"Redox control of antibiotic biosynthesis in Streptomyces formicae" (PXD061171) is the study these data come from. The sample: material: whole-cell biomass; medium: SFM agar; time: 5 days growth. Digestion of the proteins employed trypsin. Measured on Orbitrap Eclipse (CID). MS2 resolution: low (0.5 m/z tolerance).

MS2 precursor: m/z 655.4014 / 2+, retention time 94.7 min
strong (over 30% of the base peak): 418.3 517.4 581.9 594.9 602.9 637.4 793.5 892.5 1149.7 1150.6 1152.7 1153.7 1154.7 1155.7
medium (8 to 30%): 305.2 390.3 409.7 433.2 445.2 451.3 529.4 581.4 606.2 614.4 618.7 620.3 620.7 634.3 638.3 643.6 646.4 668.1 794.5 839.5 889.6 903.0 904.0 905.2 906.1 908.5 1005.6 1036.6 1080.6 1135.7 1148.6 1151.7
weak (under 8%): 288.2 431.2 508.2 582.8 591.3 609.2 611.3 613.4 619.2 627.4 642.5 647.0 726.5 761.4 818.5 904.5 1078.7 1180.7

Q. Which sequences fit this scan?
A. [TMTpro]-LVPFGAFVR [near certain, 99%]

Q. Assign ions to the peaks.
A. 390.3 -> a1, 418.3 -> b1, 517.4 -> b2, 614.4 -> b3, 646.4 -> precursor-18^2, 761.4 -> b4, 793.5 -> y7, 794.5 -> y7 iso1, 818.5 -> b5, 889.6 -> b6, 892.5 -> y8, 1036.6 -> b7, 1135.7 -> b8